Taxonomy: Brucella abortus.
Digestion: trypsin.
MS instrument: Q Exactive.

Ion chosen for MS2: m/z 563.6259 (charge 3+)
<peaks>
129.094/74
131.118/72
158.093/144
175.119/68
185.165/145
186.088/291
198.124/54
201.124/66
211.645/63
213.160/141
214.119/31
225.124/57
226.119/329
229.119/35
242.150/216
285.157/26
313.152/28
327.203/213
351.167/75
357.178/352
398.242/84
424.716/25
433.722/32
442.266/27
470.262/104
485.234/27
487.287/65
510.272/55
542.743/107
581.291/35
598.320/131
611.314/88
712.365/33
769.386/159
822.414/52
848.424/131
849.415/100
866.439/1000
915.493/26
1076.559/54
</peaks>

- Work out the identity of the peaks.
  175.119 y1+, 510.272 y4+, 611.314 y5+, 712.365 y6+, 769.386 y7+, 866.439 y8+, 433.722 y8++, 242.150 b2+, 357.178 b3+, 470.262 b4+, 598.320 b5+, 158.093 y1-NH3+, 848.424 y8-H2O+, 849.415 y8-NH3+, 424.716 y8-H2O++, 225.124 b2-NH3+, 581.291 b5-NH3+, 442.266 a4+, 198.124 internal QP-CO, 201.124 internal DL-CO, 226.119 internal QP, 229.119 internal DL, 485.234 internal QDLQ

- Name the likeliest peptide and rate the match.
  LQDLQPQPGTTSFTR
Est. probability: 99%

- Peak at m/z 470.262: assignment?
  The signal at m/z 470.262 is annotated b4+: the first 4 residues (LQDL), charge 1+.

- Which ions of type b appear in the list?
  b2, b3, b4 and b5.